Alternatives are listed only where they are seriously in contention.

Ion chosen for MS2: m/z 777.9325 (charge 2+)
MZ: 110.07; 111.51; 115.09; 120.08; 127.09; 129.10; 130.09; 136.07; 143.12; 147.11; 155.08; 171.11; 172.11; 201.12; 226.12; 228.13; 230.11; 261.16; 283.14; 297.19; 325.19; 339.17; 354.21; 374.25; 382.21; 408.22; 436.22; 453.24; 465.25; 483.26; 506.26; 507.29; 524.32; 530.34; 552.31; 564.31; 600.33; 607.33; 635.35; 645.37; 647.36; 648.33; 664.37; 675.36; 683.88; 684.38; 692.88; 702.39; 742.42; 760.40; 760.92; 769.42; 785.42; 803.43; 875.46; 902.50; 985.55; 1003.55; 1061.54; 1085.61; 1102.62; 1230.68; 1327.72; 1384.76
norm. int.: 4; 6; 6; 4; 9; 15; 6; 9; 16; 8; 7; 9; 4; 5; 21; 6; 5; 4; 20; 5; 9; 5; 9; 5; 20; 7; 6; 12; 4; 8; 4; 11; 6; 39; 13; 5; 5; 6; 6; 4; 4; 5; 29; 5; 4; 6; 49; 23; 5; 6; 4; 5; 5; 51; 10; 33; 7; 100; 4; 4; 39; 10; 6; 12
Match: AVGPQVTVTGDGVARK (secure, 99%)
Chemical formula: C66H115N21O22
Calculated mass: 1553.8526 Da
Precursor error: -1.4 ppm
Bonds covered: 13 of 15
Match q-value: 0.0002
Precursor neutral mass: 1553.850 Da
Order not fixed by the main ion series: G12-V13, A14-R15
Assignments:
| m/z | ion |
|---|---|
| 147.11 | y1 +K |
| 374.25 | y3 +AR |
| 530.34 | y5 +GV |
| 645.37 | y6 +D |
| 702.39 | y7 +G |
| 803.43 | y8 +T |
| 902.50 | y9 +V |
| 1003.55 | y10 +T |
| 1102.62 | y11 +V |
| 1230.68 | y12 +Q |
| 1327.72 | y13 +P |
| 664.37 | y13^2 |
| 1384.76 | y14 +G |
| 692.88 | y14^2 |
| 742.42 | y15^2 +V |
| 171.11 | b2 +AV |
| 228.13 | b3 +G |
| 325.19 | b4 +P |
| 453.24 | b5 +Q |
| 552.31 | b6 +V |
| 129.10 | y1-H2O |
| 130.09 | y1-NH3 |
| 684.38 | y7-H2O |
| 785.42 | y8-H2O |
| 985.55 | y10-H2O |
| 607.33 | y12-NH3^2 |
| 683.88 | y14-H2O^2 |
| 436.22 | b5-NH3 |
| 635.35 | b7-H2O |
| 143.12 | a2 |
| 297.19 | a4 |
| 524.32 | a6 |
| 769.42 | precursor-NH3^2 |
| 127.09 | GP-CO internal |
| 155.08 | GP internal |
| 201.12 | VT internal |
| 226.12 | PQ internal |
| 283.14 | GPQ internal |
| 382.21 | VGPQ internal |

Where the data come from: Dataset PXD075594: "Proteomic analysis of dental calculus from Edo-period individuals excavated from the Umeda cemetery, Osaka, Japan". Experimental condition: organism: Homo sapiens; material: dental calculus (archaeological). The proteins were cleaved with trypsin. MS/MS on Q Exactive Plus, fragmentation by HCD.